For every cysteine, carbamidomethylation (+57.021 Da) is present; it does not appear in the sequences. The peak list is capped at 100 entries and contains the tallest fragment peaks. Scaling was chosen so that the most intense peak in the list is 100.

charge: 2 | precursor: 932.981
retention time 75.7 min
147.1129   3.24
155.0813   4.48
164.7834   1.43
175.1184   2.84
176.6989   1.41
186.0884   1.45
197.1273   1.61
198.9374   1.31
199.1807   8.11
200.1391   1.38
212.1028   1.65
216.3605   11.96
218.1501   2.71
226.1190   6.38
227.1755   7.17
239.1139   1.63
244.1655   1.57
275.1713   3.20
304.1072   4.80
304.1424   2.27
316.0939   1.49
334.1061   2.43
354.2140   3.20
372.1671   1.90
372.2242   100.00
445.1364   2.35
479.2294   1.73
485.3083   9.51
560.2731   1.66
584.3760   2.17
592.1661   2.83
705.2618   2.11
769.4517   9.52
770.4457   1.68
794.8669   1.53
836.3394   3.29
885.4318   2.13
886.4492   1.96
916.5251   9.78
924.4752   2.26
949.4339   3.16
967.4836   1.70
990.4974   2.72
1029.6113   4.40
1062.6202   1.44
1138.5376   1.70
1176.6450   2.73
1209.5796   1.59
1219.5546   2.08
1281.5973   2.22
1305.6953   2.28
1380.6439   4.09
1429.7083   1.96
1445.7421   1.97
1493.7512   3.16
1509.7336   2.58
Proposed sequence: LLEGM(ox)EM(ox)IFGQVIPGAK
Probability: 99%
Chemical formula: C83H137N19O25S2
Monoisotopic mass: 1863.9474 Da
Matched intensity: 75%
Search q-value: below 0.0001
Fragment annotation:
147.1129 y1
218.1501 y2
275.1713 y3
372.2242 y4
485.3083 y5
584.3760 y6
769.4517 y8
916.5251 y9
1029.6113 y10
1176.6450 y11
1305.6953 y12
1509.7336 y14
227.1755 b2
560.2731 b5
949.4339 b8
1281.5973 b11
1380.6439 b12
1493.7512 b13
200.1391 y2-H2O
354.2140 y4-H2O
1445.7421 y14-CH4SO
199.1807 a2
924.4752 precursor-NH3^2
155.0813 int(PG)
186.0884 int(GQ)
226.1190 int(PGA)
316.0939 int(EGM(ox)-H2O)
334.1061 int(EGM(ox))

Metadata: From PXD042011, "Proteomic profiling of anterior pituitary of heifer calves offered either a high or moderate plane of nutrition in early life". Biological source: Bos taurus. Sample details: material: anterior pituitary; treatment: high plane of nutrition; time: 21 weeks of age. Proteolytic enzyme: trypsin. The instrument was Q Exactive HF, and the fragmentation method was HCD.